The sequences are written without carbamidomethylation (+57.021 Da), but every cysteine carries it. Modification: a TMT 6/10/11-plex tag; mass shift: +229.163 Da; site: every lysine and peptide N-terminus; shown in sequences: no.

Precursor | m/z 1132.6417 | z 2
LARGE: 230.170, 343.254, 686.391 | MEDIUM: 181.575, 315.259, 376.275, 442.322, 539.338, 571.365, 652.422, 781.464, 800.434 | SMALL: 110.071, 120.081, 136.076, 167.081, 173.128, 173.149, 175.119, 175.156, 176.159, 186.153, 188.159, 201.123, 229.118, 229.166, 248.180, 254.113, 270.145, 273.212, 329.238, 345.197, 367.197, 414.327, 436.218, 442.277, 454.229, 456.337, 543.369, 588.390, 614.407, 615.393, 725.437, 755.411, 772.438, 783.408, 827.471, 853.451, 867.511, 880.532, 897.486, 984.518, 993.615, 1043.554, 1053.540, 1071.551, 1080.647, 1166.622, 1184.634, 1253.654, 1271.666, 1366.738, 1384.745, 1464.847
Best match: LVEDNPSSLSLVEIYK (very strong)
PTMs: only the fixed ones; Chemical formula: C97[13C]8H172N20[15N]2O32; Calculated monoisotopic mass: 2263.2717 Da; Explained intensity: 77%; Backbone bonds with an ion: 15 of 15; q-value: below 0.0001; Taxon: Mus musculus; Measured neutral mass: 2263.269 Da; Order taken from the database: none
Ion assignments: 230.170 (cleaved tag) | 343.254 (b1) | 686.391 (b4) | 376.275 (y1) | 315.259 (a1) | 800.434 (b5) | 539.338 (y2) | 442.322 (b2) | 571.365 (b3) | 652.422 (y3) | 781.464 (y4) | 1053.540 (b8-H2O) | 880.532 (y5) | 1071.551 (b8) | 414.327 (a2) | 1271.666 (b10) | 772.438 (a5) | 984.518 (b7) | 543.369 (a3) | 201.123 (int SL) | 1253.654 (b10-H2O) | 1080.647 (y7) | 783.408 (b5-NH3) | 136.076 (imm Y) | 1464.847 (y11) | 229.118 (int VE) | 993.615 (y6) | 1184.634 (b9) | 1366.738 (b11-H2O) | 1043.554 (a8) | 897.486 (b6) | 1166.622 (b9-H2O) | 1384.745 (b11) | 173.128 (int SL-CO)

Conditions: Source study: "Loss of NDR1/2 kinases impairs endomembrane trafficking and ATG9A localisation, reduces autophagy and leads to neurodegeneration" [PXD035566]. Sample from Mus musculus. Digestion enzyme: trypsin. Which instrument and fragmentation? Orbitrap Eclipse and HCD.